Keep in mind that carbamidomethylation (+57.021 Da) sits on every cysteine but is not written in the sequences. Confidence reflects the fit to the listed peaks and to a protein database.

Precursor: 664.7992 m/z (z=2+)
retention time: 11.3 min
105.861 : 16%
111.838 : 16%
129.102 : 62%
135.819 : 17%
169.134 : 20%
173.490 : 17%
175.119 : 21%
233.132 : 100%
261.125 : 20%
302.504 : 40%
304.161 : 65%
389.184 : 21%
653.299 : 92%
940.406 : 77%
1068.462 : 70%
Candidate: M[+15.9949]IQSAEPHDER - 99%
Modifications: oxidation on M1 | Molecular formula: C53H85N17O21S | Theoretical neutral mass: 1327.5827 Da | Precursor error: +0.9 ppm | Explained intensity: 71% | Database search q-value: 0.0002
What each peak is:
105.861 : 16% (?)
111.838 : 16% (?)
129.102 : 62% (?)
135.819 : 17% (?)
169.134 : 20% (?)
173.490 : 17% (?)
175.119 : 21% (y1)
233.132 : 100% (a2)
261.125 : 20% (b2)
302.504 : 40% (?)
304.161 : 65% (y2)
389.184 : 21% (b3)
653.299 : 92% (y5)
940.406 : 77% (y8)
1068.462 : 70% (y9)

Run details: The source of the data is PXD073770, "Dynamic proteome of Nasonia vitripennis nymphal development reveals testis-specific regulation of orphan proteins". The sample material stems from Nasonia vitripennis. Protease for the digest: trypsin. Data were collected on Q Exactive HF.